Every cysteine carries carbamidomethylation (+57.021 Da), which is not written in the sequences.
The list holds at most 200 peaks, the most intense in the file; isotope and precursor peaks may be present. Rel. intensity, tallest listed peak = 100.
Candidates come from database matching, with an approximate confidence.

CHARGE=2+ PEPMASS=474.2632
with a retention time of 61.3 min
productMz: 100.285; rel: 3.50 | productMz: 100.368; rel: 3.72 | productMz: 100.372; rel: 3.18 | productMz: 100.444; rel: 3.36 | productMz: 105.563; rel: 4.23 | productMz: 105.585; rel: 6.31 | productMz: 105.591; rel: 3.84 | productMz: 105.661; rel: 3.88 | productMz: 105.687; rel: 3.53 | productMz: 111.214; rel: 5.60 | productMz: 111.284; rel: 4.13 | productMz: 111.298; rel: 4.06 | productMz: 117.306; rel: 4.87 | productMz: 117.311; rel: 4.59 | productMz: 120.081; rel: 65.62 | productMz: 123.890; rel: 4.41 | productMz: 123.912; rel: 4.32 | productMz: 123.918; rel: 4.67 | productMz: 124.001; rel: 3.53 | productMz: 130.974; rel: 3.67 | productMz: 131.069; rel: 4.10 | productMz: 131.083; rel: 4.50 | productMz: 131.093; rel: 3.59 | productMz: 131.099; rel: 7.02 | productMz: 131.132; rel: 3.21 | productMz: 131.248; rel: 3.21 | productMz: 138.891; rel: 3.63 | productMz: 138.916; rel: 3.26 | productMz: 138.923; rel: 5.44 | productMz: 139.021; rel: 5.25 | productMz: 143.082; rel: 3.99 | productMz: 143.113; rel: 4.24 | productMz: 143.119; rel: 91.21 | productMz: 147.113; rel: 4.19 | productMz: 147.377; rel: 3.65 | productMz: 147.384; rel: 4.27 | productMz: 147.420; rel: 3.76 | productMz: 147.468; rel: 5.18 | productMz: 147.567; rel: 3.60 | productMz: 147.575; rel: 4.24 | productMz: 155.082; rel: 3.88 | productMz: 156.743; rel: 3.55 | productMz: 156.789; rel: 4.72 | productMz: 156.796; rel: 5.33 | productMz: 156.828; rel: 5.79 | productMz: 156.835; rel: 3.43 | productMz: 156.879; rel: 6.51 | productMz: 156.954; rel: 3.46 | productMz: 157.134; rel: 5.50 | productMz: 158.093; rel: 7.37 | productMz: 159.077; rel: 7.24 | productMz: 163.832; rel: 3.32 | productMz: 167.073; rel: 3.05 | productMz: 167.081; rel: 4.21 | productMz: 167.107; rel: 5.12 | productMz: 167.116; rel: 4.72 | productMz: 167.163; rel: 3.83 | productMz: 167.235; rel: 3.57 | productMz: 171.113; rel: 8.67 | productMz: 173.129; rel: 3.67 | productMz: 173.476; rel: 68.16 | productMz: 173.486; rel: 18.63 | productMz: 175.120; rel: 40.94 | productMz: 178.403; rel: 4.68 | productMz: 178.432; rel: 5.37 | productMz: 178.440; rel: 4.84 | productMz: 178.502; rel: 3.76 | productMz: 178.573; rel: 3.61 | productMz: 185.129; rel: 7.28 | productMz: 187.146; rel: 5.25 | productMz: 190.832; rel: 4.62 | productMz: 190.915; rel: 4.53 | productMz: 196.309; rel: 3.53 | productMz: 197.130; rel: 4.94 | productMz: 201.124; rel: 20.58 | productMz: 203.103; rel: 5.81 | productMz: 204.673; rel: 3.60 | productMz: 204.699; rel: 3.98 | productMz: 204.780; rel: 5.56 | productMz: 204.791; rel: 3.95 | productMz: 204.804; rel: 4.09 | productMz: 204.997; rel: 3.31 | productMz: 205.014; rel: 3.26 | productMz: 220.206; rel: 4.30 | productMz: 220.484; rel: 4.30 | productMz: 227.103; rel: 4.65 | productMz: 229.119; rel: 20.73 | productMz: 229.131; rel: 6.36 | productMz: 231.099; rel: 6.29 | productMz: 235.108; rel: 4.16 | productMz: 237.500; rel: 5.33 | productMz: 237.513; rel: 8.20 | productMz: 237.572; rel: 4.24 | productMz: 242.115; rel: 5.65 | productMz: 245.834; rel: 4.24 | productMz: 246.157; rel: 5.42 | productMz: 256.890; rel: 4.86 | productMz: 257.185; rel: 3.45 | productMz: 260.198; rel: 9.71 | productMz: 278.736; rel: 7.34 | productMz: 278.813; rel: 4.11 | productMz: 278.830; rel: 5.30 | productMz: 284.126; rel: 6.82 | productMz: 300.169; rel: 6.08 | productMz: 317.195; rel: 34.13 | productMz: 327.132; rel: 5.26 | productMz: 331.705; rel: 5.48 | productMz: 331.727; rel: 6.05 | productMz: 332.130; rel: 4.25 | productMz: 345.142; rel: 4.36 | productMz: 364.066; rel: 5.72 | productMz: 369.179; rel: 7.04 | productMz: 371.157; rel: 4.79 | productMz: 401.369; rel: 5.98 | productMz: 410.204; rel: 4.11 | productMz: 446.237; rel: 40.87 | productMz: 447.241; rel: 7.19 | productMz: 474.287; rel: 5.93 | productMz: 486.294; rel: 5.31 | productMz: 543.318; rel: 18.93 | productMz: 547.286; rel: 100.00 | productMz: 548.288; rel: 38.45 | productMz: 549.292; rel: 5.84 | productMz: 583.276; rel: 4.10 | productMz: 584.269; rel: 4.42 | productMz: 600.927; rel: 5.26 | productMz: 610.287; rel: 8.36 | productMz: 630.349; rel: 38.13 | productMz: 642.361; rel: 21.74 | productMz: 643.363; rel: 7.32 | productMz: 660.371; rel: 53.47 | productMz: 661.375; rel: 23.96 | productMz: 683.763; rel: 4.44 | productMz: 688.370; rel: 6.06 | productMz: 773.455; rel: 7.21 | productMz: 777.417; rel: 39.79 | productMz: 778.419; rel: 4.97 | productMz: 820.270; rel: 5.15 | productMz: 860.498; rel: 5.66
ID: GIFSGPELK, confident
Calculated mass: 946.5124 Da
Share of listed intensity explained: 23%
Bond coverage: 6 of 8
Species: Nitratidesulfovibrio vulgaris
Measured neutral mass: 946.512 Da
Residues whose order the peaks leave open: G1-I2, P6-E7
Peak annotations: 147.113 is y1 | 260.198 is y2 | 486.294 is y4 | 543.318 is y5 | 630.349 is y6 | 777.417 is y7 | 171.113 is b2 | 300.169 is b3-H2O | 143.119 is a2 | 242.115 is internal SGP | 284.126 is internal GPE | 371.157 is internal SGPE | 120.081 is immonium F | 778.419 is y7 iso1
Further peaks fit a co-eluting peptide: LDASATSILTEAAR [z=3] - 175.120 is y1 | 229.119 is b2 | 246.157 is y2 | 317.195 is y3 | 446.237 is y4 | 547.286 is y5 | 660.371 is y6 | 773.455 is y7

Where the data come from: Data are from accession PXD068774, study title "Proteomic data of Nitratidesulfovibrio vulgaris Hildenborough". This one is from Nitratidesulfovibrio vulgaris str. Hildenborough. The enzyme used for digestion was trypsin. Mass spectrometer: Orbitrap Fusion. Fragmentation method: HCD.